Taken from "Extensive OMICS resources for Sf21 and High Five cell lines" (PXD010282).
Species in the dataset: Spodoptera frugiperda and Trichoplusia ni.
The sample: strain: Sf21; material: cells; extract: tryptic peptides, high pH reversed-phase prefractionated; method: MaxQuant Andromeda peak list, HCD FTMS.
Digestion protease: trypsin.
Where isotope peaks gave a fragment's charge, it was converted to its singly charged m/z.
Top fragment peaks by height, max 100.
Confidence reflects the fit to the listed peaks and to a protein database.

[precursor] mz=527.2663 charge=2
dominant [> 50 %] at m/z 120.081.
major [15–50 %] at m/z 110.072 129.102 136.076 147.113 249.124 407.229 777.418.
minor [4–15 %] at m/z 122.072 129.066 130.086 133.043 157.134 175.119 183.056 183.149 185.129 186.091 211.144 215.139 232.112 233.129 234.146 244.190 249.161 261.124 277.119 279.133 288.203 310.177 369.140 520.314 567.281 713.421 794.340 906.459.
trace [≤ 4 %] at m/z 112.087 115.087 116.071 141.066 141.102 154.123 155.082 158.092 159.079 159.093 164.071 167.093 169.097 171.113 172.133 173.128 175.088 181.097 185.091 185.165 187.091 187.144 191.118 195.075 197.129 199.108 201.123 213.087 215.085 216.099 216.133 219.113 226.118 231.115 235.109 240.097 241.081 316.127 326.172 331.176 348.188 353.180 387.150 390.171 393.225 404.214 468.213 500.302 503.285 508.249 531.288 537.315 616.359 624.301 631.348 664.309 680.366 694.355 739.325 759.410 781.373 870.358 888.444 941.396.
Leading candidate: FEEQLPYK - firm, 98%
Modified residues: none; Elemental formula: C50H72N10O15; Share of listed intensity explained: 56%; Bond coverage: 6 of 7; Precursor neutral mass: 1052.518 Da
Interpreted peaks:
147.113: y1
310.177: y2
407.229: y3
520.314: y4
777.418: y6
906.459: y7
277.119: b2
129.102: y1-H2O
130.086: y1-NH3
503.285: y4-NH3
631.348: y5-NH3
759.410: y6-H2O
888.444: y7-H2O
249.124: a2
183.149: internal LP-CO
211.144: internal LP
233.129: internal PY-CO
261.124: internal PY
369.140: internal EEQ-H2O
387.150: internal EEQ
120.081: F immonium
136.076: Y immonium